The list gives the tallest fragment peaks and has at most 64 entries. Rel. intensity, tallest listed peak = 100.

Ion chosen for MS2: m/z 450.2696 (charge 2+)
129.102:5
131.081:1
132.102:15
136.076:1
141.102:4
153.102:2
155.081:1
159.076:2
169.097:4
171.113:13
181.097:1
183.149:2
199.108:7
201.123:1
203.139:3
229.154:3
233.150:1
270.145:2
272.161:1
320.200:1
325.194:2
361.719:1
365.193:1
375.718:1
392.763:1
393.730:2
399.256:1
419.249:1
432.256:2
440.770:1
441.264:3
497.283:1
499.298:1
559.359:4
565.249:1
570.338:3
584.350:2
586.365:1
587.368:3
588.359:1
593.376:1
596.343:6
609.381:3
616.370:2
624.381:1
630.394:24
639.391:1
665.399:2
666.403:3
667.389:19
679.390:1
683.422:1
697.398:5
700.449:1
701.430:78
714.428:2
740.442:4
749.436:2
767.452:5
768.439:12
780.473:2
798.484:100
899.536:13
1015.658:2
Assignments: y1 +L 132.102, y2 +A 203.139, y5 +RIS 559.359, y6 +A 630.394, y7 +A 701.430, y8 +P 798.484, b2 +TP 199.108, b3 +A 270.145, b5 +AR 497.283, b7 +IS 697.398, b8 +A 768.439, y3-H2O 272.161, y7-H2O 683.422, y8-H2O 780.473, b2-H2O 181.097, b7-H2O 679.390, b8-H2O 2+ 375.718, a2 171.113, a8 740.442, parent-H2O 2+ 441.264, parent 899.536, internal SA-CO 131.081, internal PA-CO 141.102, internal SA 159.076, internal PA 169.097, internal IS 201.123
Peptide call: TPAARISAL
Confidence: very strong, 99%
Other contenders: none close
Calculated mass: 898.5236 Da
Mass error: +1.1 ppm
Intensity explained: 77%
From protein: Nuclear distribution protein nudE homolog 1 (NDE1, Q9NXR1)
Location: 246-254

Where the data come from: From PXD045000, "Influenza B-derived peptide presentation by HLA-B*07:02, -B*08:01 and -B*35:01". The biological material was derived from Homo sapiens. The sample: strain: C1R.B*07:02; material: B-lymphoblastoid cells; genotype: transfected with HLA-B*07:02; treatment: uninfected; extract: HLA class I peptides immunopurified with W6/32 antibody; fraction: pool 4. Undigested sample; no protease applied. These spectra were measured on Q Exactive.